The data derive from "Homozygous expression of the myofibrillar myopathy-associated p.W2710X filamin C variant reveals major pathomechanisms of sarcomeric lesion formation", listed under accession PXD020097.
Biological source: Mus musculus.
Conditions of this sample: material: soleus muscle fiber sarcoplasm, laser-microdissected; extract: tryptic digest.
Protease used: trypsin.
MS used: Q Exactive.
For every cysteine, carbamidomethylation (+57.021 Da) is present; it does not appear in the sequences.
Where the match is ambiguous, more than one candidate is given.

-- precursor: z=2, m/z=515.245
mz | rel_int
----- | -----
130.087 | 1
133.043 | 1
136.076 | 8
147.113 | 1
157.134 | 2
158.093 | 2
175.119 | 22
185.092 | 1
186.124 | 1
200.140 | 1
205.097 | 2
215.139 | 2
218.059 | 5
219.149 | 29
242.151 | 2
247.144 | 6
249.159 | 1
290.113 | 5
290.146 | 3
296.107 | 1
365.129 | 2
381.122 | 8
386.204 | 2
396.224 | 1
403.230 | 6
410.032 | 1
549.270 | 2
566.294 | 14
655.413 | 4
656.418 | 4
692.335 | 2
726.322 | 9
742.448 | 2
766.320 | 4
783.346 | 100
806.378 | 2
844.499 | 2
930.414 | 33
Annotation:
- y1 +R, 175.119
- y2 +D, 290.146
- y3 +L, 403.230
- y4 +Y, 566.294
- y5 +C, 726.322
- y6 +G, 783.346
- y7 +F, 930.414
- b2 +VF, 247.144
- y1-NH3, 158.093
- y3-NH3, 386.204
- y4-NH3, 549.270
- y6-NH3, 766.320
- a2, 219.149
- internal FG, 205.097
- internal GC, 218.059
- internal FGC, 365.129
- internal GCY, 381.122
- imm C(cam), 133.043
- imm Y, 136.076
Likeliest peptide: VFGCYLDR, secure
Modifications: only the fixed ones
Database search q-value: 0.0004
Protein's organism: Mus musculus
Cleavage: one end was not made by the enzyme
Residues whose order the peaks leave open: none